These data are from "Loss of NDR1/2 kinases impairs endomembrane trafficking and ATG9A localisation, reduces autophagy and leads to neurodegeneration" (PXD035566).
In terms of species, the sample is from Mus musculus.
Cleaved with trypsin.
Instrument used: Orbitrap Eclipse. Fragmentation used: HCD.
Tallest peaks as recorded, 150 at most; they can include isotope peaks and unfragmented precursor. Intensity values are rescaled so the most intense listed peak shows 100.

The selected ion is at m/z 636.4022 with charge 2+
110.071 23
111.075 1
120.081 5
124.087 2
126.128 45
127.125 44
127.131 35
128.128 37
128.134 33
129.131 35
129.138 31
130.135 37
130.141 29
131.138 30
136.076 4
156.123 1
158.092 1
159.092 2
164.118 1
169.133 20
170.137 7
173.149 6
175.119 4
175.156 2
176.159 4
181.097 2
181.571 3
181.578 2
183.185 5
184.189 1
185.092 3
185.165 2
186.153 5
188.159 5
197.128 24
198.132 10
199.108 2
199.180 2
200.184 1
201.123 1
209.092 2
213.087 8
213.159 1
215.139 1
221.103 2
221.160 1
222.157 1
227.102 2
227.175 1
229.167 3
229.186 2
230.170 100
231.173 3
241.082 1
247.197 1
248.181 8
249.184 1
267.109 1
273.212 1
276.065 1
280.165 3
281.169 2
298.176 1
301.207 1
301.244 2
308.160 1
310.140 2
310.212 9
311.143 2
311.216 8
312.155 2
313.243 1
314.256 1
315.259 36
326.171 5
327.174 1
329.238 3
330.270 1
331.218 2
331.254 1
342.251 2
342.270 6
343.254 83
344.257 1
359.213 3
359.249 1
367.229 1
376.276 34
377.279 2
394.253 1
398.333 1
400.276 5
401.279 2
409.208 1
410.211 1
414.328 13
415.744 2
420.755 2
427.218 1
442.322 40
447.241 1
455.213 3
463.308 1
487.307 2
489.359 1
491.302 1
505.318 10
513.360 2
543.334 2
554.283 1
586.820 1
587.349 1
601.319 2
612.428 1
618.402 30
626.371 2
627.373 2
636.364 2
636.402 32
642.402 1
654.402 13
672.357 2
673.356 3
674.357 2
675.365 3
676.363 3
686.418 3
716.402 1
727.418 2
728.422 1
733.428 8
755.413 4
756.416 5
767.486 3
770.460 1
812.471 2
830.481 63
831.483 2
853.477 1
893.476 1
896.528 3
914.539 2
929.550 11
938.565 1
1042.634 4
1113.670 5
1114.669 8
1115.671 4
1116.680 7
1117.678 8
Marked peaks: y1 +K[TMT6plex] = 376.276; y2 +E = 505.318; y3 +L = 618.402; y4 +D = 733.428; y5 +P = 830.481; y5^2+ = 415.744; y6 +V = 929.550; b1 +[TMT6plex]-L = 343.254; b2 +V = 442.322; b4 +PD = 654.402; b5 +L = 767.486; b6 +E = 896.528; y1-NH3 = 359.249; y2-H2O = 487.307; y4-NH3 = 716.402; y5-H2O = 812.471; a1 = 315.259; a2 = 414.328; p^2+ = 636.402; int(VP-CO) = 169.133; int(PD-CO) = 185.092; int(VP) = 197.128; int(PD) = 213.087; int(VPD) = 312.155; int(PDL) = 326.171; int(PDLE) = 455.213; intact tag = 230.170; reporter = 126.128; reporter = 127.125; reporter = 127.131; reporter = 128.128; reporter = 128.134; reporter = 129.131; reporter = 129.138; reporter = 130.135; reporter = 130.141; reporter = 131.138; int(VP-CO) M+1 = 170.137; intact tag M+1 = 231.173; int(PDL) M+1 = 327.174; b1 M+1 = 344.257; y1 M+1 = 377.279; y5 M+1 = 831.483
Likeliest peptide: [TMT6plex]-LVPDLEK[TMT6plex], 95%
Modifications: a TMT 6/10/11-plex tag on the N-terminus and a TMT 6/10/11-plex tag on K7
Calculated monoisotopic mass: 1270.7902 Da
Share of listed intensity explained: 77%
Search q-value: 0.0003
Precursor neutral mass: 1270.790 Da